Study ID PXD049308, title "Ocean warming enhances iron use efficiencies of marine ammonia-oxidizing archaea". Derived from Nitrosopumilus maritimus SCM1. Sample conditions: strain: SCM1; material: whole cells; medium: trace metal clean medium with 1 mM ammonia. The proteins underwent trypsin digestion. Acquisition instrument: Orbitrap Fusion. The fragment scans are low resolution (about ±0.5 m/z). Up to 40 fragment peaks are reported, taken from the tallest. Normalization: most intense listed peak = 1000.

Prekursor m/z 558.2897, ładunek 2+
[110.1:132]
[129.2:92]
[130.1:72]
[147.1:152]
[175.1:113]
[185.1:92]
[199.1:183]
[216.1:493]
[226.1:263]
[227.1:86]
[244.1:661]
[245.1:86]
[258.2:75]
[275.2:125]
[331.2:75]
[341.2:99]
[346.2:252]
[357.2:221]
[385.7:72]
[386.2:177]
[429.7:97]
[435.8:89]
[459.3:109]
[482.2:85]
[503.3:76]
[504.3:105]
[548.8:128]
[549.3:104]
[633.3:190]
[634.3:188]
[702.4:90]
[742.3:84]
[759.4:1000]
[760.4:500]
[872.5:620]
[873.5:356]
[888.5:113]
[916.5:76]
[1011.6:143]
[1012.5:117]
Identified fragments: 147.1 (y1), 275.2 (y2), 346.2 (y3), 459.3 (y4), 702.4 (y6), 759.4 (y7), 872.5 (y8), 244.1 (b2), 357.2 (b3), 129.2 (y1-H2O), 258.2 (y2-NH3), 226.1 (b2-H2O), 216.1 (a2), 386.2 (a4), 742.3 (y7-NH3 or a7), 549.3 (parent-H2O^2+), 760.4 (y7 M+1), 873.5 (y8 M+1)
What it could be:
1. NEIGNEIAQK | 99%
Modifications: none
Molecular formula: C46H78N14O18
Theoretical neutral mass: 1114.5619 Da
Backbone bonds with an ion: 7 of 9
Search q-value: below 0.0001
Source protein: Serine--tRNA ligase (serS, A9A4V3)
Position in protein: 52-61
Species: Nitrosopumilus maritimus
Observed mass: 1114.565 Da